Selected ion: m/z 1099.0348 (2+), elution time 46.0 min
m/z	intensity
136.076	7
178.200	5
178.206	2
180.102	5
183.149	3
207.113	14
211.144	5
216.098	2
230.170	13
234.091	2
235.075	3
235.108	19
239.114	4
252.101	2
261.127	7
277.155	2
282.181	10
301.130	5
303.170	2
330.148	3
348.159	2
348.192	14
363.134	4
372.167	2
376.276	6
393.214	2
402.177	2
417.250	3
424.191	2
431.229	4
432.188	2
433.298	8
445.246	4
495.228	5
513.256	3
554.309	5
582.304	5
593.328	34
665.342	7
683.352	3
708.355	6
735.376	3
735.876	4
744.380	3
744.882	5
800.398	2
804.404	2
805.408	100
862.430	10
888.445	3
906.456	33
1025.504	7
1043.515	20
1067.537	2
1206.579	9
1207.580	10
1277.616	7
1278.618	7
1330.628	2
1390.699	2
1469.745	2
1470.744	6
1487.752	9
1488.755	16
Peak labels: y1 +K(tmt) at 376.28 | y2 +G at 433.30 | y3 +C(cam) at 593.33 | y4 +D at 708.36 | y5 +P at 805.41 | y6 +T at 906.46 | y7 +H at 1043.52 | y8 +Y at 1206.58 | y9 +A at 1277.62 | y10 +L at 1390.70 | y11 +P at 1487.75 | y11^2 at 744.38 | b2 +AY at 235.11 | b3 +L at 348.19 | b4 +M(ox) at 495.23 | y6-H2O at 888.45 | y7-H2O at 1025.50 | y11-H2O at 1469.75 | y11-H2O^2 at 735.38 | b4-CH4SO at 431.23 | a2 at 207.11 | int(PL-CO) at 183.15 | int(PL) at 211.14 | int(SQ) at 216.10 | int(M(ox)S) at 235.08 | int(HT) at 239.11 | int(LM(ox)) at 261.13 | int(YL) at 277.16 | int(PLA) at 282.18 | int(YH) at 301.13 | int(LM(ox)S-H2O) at 330.15 | int(LM(ox)S) at 348.16 | int(M(ox)SQ) at 363.13 | int(AYH) at 372.17 | int(YHT) at 402.18 | int(YLM(ox)) at 424.19 | int(PLAY) at 445.25 | int(PLAYH) at 582.30 | int(PLAYHT) at 683.35 | imm. Y at 136.08 | tag ion at 230.17 | y11-H2O^2 M+1 at 735.88 | y11^2 M+1 at 744.88 | y8 M+1 at 1207.58 | y9 M+1 at 1278.62 | y11 M+1 at 1488.76
Best hit: AYLM(ox)SQPLAYHTPDC(cam)GK(tmt)
Confidence in the match: secure, 99%
Mods: oxidation on M4, carbamidomethylation on C15 and a TMT 6/10/11-plex tag on K17 | Mass error: +0.2 ppm | Share of listed intensity explained: 87% | Bond coverage: 14 of 16 | Organism: Mus musculus | Order taken from the database: A1-Y2, S5-Q6

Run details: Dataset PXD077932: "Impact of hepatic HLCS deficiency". The analysed material came from Mus musculus. Experimental condition: run type: fraction series; material: liver; genotype: Hlcs floxed; time: 24 h fasted; tmt mix: eGFP-injected control and iCre-injected Hlcs liver knockout; fraction: 16. For digestion, trypsin was used. Tandem mass spectra were obtained on Orbitrap Fusion Lumos by means of HCD fragmentation.